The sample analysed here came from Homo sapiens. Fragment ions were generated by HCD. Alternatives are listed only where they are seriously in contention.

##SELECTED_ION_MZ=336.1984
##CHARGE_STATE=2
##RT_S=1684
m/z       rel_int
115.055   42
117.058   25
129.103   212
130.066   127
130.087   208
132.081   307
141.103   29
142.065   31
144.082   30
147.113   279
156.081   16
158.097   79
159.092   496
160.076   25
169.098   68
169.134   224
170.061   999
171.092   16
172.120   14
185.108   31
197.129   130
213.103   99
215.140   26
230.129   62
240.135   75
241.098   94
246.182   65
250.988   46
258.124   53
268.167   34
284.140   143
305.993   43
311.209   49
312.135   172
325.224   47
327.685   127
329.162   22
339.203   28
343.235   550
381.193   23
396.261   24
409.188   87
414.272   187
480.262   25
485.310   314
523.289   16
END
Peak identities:
147.113  y1 +K
246.182  y2 +V
343.235  y3 +P
414.272  y4 +A
485.310  y5 +A
258.124  b2 +WA
329.162  b3 +A
129.103  y1-H2O
130.087  y1-NH3
325.224  y3-H2O
396.261  y4-H2O
230.129  a2
327.685  precursor-NH3++
141.103  int(AP-CO)
169.098  int(AP)
169.134  int(PV-CO)
197.129  int(PV)
240.135  int(AAP)
268.167  int(APV)
339.203  int(AAPV)
159.092  imm(W)
Likeliest peptide: WAAPVK, 99%
Modifications: none
Elemental formula: C33H50N8O7
Calculated mass: 670.3802 Da
Precursor mass error: +3.0 ppm
Explained intensity: 56%
Backbone bonds with an ion: 5 of 5
Protein: Alpha-ketoglutarate-dependent dioxygenase alkB homolog 3 (ALKBH3, Q96Q83)
Taxon: Homo sapiens
Neutral mass: 670.382 Da